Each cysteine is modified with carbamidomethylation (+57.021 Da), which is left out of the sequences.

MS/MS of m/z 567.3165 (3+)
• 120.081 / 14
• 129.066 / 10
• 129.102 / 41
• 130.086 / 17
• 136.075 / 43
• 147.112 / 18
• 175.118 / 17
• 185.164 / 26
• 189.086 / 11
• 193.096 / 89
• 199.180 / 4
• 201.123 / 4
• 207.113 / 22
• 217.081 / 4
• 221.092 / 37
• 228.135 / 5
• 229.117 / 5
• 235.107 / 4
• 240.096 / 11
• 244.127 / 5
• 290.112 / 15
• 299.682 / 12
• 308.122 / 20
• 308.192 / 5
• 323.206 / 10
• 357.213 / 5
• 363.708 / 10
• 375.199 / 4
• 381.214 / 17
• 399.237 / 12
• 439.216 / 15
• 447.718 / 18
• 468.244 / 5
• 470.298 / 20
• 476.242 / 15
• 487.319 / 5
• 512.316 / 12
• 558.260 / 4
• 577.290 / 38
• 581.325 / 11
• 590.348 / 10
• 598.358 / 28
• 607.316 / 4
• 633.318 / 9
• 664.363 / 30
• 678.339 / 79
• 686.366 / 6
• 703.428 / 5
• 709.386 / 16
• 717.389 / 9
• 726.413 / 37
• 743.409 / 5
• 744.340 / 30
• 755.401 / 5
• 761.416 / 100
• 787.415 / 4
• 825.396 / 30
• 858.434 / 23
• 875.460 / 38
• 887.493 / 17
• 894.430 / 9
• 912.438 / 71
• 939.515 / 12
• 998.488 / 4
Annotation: 147.11 = y1; 439.22 = y3; 664.36 = y5; 761.42 = y6; 381.21 = y6(2+); 875.46 = y7; 244.13 = b2; 357.21 = b3; 470.30 = b4; 598.36 = b5; 299.68 = b5(2+); 726.41 = b6; 363.71 = b6(2+); 939.52 = b8; 129.10 = y1-H2O; 130.09 = y1-NH3; 743.41 = y6-H2O; 858.43 = y7-NH3; 607.32 = y10-NH3(2+); 581.33 = b5-NH3; 709.39 = b6-NH3; 323.21 = internal-PPK; 136.08 = Imm-Y
First choice: KDLLQQVNPPKYEK (99%)
PTMs: none | Elemental formula: C77H126N20O23 | Calculated monoisotopic mass: 1698.9305 Da | Matched intensity: 42% | Bonds covered: 10 of 13 | Observed mass: 1698.928 Da
Probably co-isolated: GYSFTTTAER [z=2] - 175.12 = y1; 221.09 = b2; 308.12 = b3; 375.20 = y3; 476.24 = y4; 577.29 = y5; 678.34 = y6; 912.44 = y8

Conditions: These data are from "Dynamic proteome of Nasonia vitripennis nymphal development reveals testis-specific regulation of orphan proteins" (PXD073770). Sample from Nasonia vitripennis. Digest: trypsin. These spectra were measured on Q Exactive HF.